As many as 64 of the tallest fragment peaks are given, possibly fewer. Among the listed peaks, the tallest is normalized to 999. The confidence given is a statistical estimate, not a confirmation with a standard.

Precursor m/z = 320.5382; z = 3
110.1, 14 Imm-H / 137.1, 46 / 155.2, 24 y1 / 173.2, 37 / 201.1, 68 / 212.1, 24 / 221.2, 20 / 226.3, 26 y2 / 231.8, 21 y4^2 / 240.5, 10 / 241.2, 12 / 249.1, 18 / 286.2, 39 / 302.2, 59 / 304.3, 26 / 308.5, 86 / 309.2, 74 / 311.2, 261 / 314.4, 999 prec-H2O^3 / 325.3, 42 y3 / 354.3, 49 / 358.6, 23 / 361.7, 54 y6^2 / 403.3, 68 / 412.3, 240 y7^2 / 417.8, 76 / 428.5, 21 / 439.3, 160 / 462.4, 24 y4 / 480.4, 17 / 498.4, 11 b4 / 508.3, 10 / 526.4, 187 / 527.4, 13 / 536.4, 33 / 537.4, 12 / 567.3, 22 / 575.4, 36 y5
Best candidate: K[+8.0142]TFIHVAK[+8.0142]
Assignment confidence: very high, 99%
Not ruled out: none found
Modifications: a heavy SILAC label on K1 and a heavy SILAC label on K8; Elemental formula: C33[13C]12H74N8[15N]4O10; Theoretical neutral mass: 958.5935 Da; Explained intensity: 50%; Backbone bonds with an ion: 7 of 7; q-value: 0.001; Protein match: Glycerol-3-phosphate dehydrogenase [NAD(P)+] (gpsA, A6QH23); Residues: 99-106; Species: Staphylococcus aureus; Order taken from the database: none

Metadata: Source organism: Staphylococcus aureus subsp. aureus str. Newman. The peptides come from proteins digested with trypsin. Fragment masses are of low resolution, good to about 0.5 m/z.